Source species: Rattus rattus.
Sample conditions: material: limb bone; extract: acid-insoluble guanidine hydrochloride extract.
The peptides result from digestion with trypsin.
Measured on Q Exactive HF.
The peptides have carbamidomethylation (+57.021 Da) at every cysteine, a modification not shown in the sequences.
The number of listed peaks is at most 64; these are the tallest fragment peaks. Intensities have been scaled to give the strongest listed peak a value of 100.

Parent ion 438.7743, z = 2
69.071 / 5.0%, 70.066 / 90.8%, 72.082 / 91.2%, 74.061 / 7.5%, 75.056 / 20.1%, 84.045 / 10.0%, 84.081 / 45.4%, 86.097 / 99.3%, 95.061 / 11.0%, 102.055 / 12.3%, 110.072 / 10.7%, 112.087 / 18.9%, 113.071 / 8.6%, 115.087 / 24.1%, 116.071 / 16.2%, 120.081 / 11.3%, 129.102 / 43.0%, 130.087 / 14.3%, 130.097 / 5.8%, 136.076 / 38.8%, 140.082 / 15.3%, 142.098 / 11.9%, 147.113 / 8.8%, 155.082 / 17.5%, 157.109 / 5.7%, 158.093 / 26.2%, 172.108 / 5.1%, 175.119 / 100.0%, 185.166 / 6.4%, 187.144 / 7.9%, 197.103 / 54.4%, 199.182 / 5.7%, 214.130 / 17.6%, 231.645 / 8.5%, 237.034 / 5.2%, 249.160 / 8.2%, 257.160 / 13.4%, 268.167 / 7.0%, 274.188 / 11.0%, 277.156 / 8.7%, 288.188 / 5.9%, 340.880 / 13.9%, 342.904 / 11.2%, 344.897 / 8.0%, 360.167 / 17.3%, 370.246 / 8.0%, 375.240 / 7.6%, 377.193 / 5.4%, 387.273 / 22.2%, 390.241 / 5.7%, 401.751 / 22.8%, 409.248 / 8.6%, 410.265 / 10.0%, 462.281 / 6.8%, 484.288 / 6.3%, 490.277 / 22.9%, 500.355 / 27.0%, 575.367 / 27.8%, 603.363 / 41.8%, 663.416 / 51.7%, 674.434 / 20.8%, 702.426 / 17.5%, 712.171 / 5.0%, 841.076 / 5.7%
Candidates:
1. GRYLLVR | firm
Modifications: none | Precursor error: -0.1 ppm | Intensity explained: 61% | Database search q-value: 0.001 | Cleavage: one end was not made by the enzyme | Order taken from the database: none
Peaks accounted for: {"y1": 175.119, "imm(L/I)": 86.097, "imm(V)": 72.082, "b2-17": 197.103, "y5": 663.416, "b5": 603.363, "imm(Y)": 136.076, "a5": 575.367, "y4": 500.355, "y1-17": 158.093, "b4": 490.277, "y6-17^2+": 401.751, "y3": 387.273, "a6": 674.434, "imm(R-17)": 112.087, "b2": 214.130, "b6": 702.426, "b3-17": 360.167, "y2-17": 257.160, "y2": 274.188, "y6^2+": 410.265, "internal-YL": 277.156, "internal-YL-28": 249.160, "y3-17": 370.246, "a4": 462.281, "y1-18": 157.109, "internal-YLL": 390.241, "b3": 377.193}